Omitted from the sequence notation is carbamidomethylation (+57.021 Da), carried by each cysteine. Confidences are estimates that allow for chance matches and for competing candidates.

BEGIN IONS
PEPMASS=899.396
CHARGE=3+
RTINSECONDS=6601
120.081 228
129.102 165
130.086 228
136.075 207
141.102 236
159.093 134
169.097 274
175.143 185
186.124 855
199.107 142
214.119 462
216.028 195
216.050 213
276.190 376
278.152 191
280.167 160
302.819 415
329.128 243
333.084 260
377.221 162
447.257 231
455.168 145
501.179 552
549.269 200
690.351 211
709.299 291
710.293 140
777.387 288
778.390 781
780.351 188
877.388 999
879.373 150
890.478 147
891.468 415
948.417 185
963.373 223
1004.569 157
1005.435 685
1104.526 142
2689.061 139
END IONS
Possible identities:
#1 NVGSFDNNDPTVGSGMVGAPACGDVMK [highly likely]
Modifications: only the fixed ones; Elemental formula: C110H174N32O41S3; Calculated mass: 2695.1676 Da; Explained intensity: 61%; Cleavages seen: 11 of 26; Taxon: Proteus mirabilis; Order not shown by the fragments: N1-V2, G3-D9, P10-M16, G23-D24, M26-K27
Fragment annotation: immonium F 120.08, y1-H2O 129.10, y1-NH3 130.09, int AP-CO 141.10, int AP 169.10, a2 186.12, int PT 199.11, b2 214.12, y2 278.15, int PAC 329.13, int CGD 333.08, y3 377.22, int PACGD 501.18, y5 549.27, y6 709.30, y15-NH3²⁺ 710.29, y7 780.35, y8 877.39, y9 948.42, b9 963.37, y10 1005.44, y11 1104.53

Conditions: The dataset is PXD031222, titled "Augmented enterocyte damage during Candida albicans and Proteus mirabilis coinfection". The study's record names Candida albicans and Proteus mirabilis HI4320. The sample: strain: HI4320; medium: KBM cell culture medium; treatment: none (unconditioned medium); time: 5 h. Proteins were cut into peptides with trypsin. Which instrument? Q Exactive HF.